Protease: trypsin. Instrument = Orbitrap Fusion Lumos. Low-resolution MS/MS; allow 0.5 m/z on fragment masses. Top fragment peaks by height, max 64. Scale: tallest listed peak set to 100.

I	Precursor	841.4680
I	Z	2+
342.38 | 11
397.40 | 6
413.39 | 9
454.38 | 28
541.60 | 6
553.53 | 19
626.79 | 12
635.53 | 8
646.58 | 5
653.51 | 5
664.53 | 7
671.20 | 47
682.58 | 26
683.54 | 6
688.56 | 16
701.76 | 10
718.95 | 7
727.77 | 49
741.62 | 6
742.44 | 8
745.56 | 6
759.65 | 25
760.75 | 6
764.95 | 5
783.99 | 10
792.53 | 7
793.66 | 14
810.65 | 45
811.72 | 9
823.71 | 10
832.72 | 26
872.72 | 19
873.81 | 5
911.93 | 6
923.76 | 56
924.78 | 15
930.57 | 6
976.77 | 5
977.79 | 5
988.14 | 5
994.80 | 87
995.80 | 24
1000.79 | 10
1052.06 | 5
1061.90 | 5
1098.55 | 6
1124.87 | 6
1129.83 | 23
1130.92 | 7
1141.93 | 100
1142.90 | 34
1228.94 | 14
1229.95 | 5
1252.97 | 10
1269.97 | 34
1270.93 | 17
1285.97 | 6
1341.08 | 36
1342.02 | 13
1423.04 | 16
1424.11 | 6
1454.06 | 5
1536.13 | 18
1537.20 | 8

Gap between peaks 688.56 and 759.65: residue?
Gap of 71.09 observed, consistent with residue mass 71.04 for alanine (A).

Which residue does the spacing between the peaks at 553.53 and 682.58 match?
The gap amounts to 129.05; the matching residue is glutamate (E) at residue mass 129.04.

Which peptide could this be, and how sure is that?
DIIAQFALQEVGHLK (prob. 99%)

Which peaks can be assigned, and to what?
342.38 b3
397.40 y3
413.39 b4
454.38 y4
541.60 b5
553.53 y5
626.79 y11-H2O++
635.53 y11++
664.53 y6-H2O
671.20 y12++
682.58 y6
683.54 y6 M+1
688.56 b6
727.77 y13++
741.62 b7-H2O
759.65 b7
760.75 b7 M+1
793.66 y7-NH3
810.65 y7
811.72 y7 M+1
832.72 parent-H2O++
872.72 b8
873.81 b8 M+1
923.76 y8
924.78 y8 M+1
976.77 y9-H2O
977.79 y9-NH3
994.80 y9
995.80 y9 M+1
1000.79 b9
1124.87 y10-NH3
1129.83 b10
1130.92 b10 M+1
1141.93 y10
1142.90 y10 M+1
1228.94 b11
1229.95 b11 M+1
1252.97 y11-NH3
1269.97 y11
1270.93 y11 M+1
1285.97 b12
1341.08 y12
1342.02 y12 M+1
1423.04 b13
1424.11 b13 M+1
1454.06 y13
1536.13 b14
1537.20 b14 M+1

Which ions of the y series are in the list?
y3, y4, y5, y6, y7, y8, y9, y10, y11, y12 and y13.

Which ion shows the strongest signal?
m/z: 1141.93 | Ion: y10 | Description: the last 10 residues (FALQEVGHLK), charge 1+

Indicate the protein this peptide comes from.
Desiccation-related protein PCC13-62 (SELMODRAFT_143620, D8R4F9), residues 104 to 118.

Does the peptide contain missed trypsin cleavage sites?
No.